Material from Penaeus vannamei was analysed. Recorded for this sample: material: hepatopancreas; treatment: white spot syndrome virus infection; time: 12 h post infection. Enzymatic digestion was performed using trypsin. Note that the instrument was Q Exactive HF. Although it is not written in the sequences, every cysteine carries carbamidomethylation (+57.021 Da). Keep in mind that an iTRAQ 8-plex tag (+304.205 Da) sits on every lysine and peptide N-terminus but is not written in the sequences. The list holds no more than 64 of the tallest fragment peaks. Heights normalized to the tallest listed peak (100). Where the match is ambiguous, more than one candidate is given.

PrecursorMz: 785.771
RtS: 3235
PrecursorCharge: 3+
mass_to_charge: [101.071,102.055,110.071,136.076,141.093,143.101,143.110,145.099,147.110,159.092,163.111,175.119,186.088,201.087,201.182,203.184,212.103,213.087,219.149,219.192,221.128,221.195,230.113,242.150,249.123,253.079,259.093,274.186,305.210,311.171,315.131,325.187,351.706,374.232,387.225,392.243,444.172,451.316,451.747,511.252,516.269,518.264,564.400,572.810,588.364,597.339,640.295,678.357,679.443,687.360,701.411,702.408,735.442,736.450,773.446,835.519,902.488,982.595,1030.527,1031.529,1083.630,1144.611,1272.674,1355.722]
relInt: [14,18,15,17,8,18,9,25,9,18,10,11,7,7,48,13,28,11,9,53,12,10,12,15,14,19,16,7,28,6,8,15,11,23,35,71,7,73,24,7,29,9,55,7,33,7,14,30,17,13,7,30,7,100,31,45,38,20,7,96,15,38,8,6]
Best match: SPVNAEELQTFVGDLK
How sure: 99%
Chemical formula: C91[13C]14H171N25[15N]2O33 | Cleavages seen: 13 of 15 | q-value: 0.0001 | Protein: Anamorsin homolog (C7M84_016203, A0A423SNJ1) | Protein positions: 16-31 | Taxon: Penaeus vannamei | Observed mass: 2354.291 Da | Order not shown by the fragments: P2-V3, G13-D14
Annotation:
451.316: y1 +K
564.400: y2 +L
736.450: y4 +GD
835.519: y5 +V
982.595: y6 +F
1083.630: y7 +T
392.243: b1 +S
588.364: b3 +PV
702.408: b4 +N
773.446: b5 +A
902.488: b6 +E
1031.529: b7 +E
1144.611: b8 +L
1272.674: b9 +Q
597.339: y8-H2O++
1355.722: b10-H2O
186.088: NA internal
201.087: AE internal
212.103: QT-H2O internal
221.128: TF-CO internal
230.113: QT internal
242.150: LQ internal
249.123: TF internal
259.093: EE internal
311.171: PVN internal
315.131: NAE internal
444.172: NAEE internal
511.252: PVNAE internal
640.295: PVNAEE internal
101.071: immonium Q
102.055: immonium E
305.210: tag ion